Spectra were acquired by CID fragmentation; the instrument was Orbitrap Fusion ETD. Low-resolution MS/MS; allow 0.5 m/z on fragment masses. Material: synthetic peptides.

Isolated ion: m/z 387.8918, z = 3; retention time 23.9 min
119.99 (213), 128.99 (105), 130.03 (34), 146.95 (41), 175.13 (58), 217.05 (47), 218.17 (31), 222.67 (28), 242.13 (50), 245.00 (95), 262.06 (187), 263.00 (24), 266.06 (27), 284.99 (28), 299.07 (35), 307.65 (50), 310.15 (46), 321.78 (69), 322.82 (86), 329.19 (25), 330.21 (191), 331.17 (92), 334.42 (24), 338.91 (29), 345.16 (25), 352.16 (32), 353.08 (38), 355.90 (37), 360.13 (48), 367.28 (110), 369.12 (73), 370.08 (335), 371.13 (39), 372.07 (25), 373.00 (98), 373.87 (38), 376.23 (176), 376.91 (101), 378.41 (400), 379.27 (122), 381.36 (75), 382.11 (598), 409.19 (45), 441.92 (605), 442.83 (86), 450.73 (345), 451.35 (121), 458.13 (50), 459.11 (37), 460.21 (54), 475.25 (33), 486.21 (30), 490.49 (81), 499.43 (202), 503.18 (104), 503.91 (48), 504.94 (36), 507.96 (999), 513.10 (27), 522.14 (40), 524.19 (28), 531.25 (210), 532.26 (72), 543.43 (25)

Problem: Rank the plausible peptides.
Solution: FNQIKAELAK
Chance of being right: 0.99

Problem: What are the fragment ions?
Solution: imm(F) = 119.99; y1-H2O = 128.99; b2-NH3 = 245.00; b2 = 262.06; y6 2+ = 330.21; b3-NH3 = 373.00; precursor-H2O 3+ = 382.11; y8 2+ = 450.73; y4 = 460.21; b4 = 503.18; y9 2+ = 507.96; y5 = 531.25; y5 isotope = 532.26

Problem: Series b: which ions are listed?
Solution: b2 and b4.

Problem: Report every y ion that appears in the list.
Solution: y4, y5, y6, y8 and y9.

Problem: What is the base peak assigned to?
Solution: m/z 507.96 is labelled y9 2+, which refers to the last 9 residues (NQIKAELAK), charge 2+.